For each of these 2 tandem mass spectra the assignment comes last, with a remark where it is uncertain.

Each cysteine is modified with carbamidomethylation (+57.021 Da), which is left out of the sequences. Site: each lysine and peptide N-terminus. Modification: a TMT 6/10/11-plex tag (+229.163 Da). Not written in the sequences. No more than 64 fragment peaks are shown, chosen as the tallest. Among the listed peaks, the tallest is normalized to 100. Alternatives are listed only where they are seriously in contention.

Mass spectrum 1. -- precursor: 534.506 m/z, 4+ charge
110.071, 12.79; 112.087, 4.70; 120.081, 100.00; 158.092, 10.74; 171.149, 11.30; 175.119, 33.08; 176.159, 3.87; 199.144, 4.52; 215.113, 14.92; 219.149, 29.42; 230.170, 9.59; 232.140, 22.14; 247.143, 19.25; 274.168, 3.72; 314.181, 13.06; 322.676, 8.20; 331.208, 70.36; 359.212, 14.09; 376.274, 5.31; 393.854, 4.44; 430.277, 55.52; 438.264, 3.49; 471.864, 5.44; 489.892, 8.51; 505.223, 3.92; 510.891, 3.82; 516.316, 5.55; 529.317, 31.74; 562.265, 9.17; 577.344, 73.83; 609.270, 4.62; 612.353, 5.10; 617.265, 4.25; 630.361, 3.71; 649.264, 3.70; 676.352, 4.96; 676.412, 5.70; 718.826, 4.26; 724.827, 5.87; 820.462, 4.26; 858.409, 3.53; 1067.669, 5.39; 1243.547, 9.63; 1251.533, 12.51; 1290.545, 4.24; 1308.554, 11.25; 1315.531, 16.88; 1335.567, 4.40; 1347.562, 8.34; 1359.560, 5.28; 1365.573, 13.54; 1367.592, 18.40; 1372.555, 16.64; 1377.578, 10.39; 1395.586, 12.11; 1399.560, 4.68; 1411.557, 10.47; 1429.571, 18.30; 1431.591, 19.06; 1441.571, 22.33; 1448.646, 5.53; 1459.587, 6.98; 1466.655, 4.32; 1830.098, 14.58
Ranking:
* EVAM[Oxidation]ASAEGADGSVFVVGR + a potassium ion in place of a proton (+37.956 Da) (site open), 90%
Protein match: SCP domain-containing protein (NEMVEDRAFT_v1g196778, A7RGC8)
Organism: Nematostella vectensis
Observed mass: 2133.995 Da
Annotated peaks:
175.119	y1
232.140	y2
331.208	y3
430.277	y4
577.344	y5
676.412	y6
820.462	y8
359.212	b1
529.317	b3
676.352	b4
1315.531	b11
1372.555	b12
1459.587	b13
158.092	y1-NH3
215.113	y2-NH3
314.181	y3-NH3
612.353	b4-CH4SO
1395.586	b13-CH4SO
1441.571	b13-H2O
1431.591	a13
171.149	VV-CO internal
199.144	VV internal
219.149	VF-CO internal
247.143	VF internal
112.087	imm. R-NH3
120.081	imm. F
230.170	intact tag

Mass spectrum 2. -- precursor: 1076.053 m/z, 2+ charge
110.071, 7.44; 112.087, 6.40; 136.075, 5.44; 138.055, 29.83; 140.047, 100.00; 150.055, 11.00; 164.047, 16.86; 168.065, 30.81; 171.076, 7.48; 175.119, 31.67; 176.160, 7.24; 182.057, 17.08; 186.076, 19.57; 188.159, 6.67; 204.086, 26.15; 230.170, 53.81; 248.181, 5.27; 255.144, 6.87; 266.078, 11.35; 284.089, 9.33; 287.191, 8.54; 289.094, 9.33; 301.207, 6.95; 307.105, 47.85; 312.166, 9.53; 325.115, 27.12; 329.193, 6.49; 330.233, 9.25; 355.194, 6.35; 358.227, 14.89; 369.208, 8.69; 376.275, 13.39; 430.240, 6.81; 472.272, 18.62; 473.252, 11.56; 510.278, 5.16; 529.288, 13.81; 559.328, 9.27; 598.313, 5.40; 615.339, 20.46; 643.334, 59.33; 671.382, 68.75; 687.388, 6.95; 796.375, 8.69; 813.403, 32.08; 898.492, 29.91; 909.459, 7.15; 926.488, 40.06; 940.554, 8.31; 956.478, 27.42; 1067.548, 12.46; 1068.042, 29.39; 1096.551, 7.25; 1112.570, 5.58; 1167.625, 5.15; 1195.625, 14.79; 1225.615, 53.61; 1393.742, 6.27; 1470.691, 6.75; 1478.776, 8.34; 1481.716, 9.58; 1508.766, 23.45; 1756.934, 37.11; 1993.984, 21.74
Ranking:
* GANGNP[Oxidation]GIP[Oxidation]GVP[Oxidation]GDAGLTGPR, 75%
Observed mass: 2150.091 Da
Annotated peaks:
175.119	y1
329.193	y3
430.240	y4
671.382	y7
956.478	y10
1112.570	y12
1225.615	y13
1508.766	y16
287.191	b1
358.227	b2
472.272	b3
529.288	b4
643.334	b5
813.403	b7
926.488	b8
1096.551	b10
1195.625	b11
255.144	y2-NH3
312.166	y3-NH3
796.375	b7-NH3
909.459	b8-NH3
330.233	a2
615.339	a5
898.492	a8
1167.625	a11
171.076	P[Oxidation]G internal
112.087	imm. R-NH3
230.170	intact tag

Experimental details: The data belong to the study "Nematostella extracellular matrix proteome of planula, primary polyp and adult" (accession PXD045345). The sample analysed here came from Nematostella vectensis. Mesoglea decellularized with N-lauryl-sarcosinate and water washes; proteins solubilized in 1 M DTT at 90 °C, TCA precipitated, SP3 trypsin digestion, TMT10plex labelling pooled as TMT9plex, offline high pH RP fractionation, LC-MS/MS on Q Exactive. The sample: material: decellularized mesoglea (extracellular matrix). The protease here was trypsin. The data come from Q Exactive.